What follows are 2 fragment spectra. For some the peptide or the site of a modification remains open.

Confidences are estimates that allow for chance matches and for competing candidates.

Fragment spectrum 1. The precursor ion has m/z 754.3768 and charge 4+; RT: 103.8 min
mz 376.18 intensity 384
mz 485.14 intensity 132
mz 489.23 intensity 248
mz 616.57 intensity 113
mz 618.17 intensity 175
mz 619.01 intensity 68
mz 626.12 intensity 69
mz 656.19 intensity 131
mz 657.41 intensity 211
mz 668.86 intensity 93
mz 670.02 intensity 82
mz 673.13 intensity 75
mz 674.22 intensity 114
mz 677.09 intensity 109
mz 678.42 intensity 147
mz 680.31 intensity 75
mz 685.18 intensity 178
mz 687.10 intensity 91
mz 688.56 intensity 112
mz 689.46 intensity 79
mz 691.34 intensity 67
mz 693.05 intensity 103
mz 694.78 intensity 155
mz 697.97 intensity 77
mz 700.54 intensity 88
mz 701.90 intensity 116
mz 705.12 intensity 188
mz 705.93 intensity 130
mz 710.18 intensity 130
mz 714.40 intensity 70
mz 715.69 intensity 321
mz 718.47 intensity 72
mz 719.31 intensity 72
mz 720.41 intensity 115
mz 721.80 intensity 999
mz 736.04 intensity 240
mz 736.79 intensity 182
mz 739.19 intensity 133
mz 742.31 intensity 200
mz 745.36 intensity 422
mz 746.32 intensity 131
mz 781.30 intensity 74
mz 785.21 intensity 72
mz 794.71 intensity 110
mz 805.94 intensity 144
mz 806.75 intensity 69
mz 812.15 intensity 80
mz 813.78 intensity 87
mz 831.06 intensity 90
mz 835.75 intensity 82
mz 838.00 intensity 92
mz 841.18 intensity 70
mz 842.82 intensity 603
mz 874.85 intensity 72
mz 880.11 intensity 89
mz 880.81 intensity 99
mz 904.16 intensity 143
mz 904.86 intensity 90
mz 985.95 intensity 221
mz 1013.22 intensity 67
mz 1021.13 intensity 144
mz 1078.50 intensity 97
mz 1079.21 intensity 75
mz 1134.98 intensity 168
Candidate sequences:
* [+229.1629]-ATT[+79.9663]PPNQGRPDS[+79.9663]PVYANLQELK[+229.1629] 75%
* [+229.1629]-AT[+79.9663]TPPNQGRPDS[+79.9663]PVYANLQELK[+229.1629] 20%
Assignments, assuming the first: 376.18 = y1, 485.14 = b3-H3PO4, 489.23 = y2, 616.57 = b10-H3PO4++ or b9++, 618.17 = y3, 619.01 = y3 isotope, 680.31 = b4, 904.16 = b14++, 985.95 = b15++, 1078.50 = b17++, 1134.98 = b18++

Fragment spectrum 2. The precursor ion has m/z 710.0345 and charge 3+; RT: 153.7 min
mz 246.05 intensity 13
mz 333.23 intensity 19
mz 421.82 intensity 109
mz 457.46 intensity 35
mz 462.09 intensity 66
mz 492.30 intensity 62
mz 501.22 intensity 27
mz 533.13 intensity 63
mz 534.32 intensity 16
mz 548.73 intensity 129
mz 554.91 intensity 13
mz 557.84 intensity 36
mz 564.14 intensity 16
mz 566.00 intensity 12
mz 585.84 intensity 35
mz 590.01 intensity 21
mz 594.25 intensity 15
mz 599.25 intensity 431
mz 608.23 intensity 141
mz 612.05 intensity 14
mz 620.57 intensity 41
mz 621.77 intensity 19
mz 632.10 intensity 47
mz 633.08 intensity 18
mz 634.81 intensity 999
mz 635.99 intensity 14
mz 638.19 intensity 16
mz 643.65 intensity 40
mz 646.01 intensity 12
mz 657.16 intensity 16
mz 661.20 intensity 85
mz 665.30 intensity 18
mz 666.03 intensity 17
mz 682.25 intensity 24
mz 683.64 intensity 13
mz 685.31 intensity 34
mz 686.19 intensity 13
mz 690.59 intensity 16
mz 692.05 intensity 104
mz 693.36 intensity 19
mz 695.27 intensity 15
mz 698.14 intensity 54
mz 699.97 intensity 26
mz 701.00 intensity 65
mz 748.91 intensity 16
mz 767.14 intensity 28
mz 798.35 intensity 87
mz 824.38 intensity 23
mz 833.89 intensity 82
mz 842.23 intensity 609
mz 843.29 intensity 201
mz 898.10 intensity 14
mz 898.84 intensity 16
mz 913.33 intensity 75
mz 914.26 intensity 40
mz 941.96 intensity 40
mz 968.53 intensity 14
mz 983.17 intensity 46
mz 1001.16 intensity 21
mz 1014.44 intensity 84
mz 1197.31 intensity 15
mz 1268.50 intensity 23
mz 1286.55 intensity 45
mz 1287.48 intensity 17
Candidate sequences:
* [+229.1629]-SIQEFS[+79.9663]LTAPLVAESAR 55%
* [+229.1629]-S[+79.9663]IQEFSLTAPLVAESAR 45%
Assignments, assuming the first: 421.82 = y8++, 462.09 = y4, 533.13 = y5, 534.32 = y5 isotope, 599.25 = b8-H2O++ or y12-H3PO4++, 608.23 = b8++, 632.10 = y6, 633.08 = y6 isotope, 634.81 = b9-H2O++, 692.05 = b10++, 699.97 = b11-H3PO4++, 798.35 = b12++, 824.38 = y8-H2O, 833.89 = b13++, 842.23 = y8, 843.29 = y8 isotope, 913.33 = y9, 914.26 = y9 isotope, 941.96 = b15++, 1014.44 = y10, 1268.50 = b9-H2O, 1286.55 = b9, 1287.48 = b9 isotope

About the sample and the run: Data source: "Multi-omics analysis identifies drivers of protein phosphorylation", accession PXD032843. Organism of origin: Mus musculus. Experimental condition: strain: Collaborative Cross strains (mixed in multiplex); material: liver; treatment: fasted 6 hours; extract: Fe-NTA phosphopeptide enrichment; multiplexed samples: male and female mice of 58 Collaborative Cross strains plus pooled reference. Proteolysis: trypsin. For these spectra the fragmentation method was CID. The fragment scans are low resolution (about ±0.5 m/z).